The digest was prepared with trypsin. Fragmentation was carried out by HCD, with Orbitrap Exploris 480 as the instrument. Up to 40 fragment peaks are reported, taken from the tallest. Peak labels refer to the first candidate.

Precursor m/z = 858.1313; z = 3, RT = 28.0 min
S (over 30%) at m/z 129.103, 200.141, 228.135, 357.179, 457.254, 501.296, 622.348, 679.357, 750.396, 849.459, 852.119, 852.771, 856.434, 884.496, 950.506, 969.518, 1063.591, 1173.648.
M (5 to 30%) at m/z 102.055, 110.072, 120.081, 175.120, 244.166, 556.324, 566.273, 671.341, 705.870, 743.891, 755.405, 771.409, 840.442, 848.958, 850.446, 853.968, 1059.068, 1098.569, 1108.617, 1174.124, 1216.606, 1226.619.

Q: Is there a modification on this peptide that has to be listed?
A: No, none.

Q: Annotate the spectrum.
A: y1 +R 175.120, y4 +NNY 566.273, y5 +I 679.357, y6 +A 750.396, y7 +V 849.459, y8 +T 950.506, y9 +L 1063.591, y19++ 1059.068, y20++ +V 1108.617, b2 +NL 228.135, b3 +E 357.179, b7 755.405, b13++ 705.870, b16-NH3++ 853.968, a2 200.141, prec-H2O+++ 852.119, imm E 102.055

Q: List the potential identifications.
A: {"NLEVNGKPVKDTDVLTVAINNYR": "99%"}
Likely interfering peptide: SASRVNGVISMGGMGAELGQDVPQGR (3+), giving y4 457.254, y5 556.324, y8 856.434, b9 884.496, y9 969.518, y12 1226.619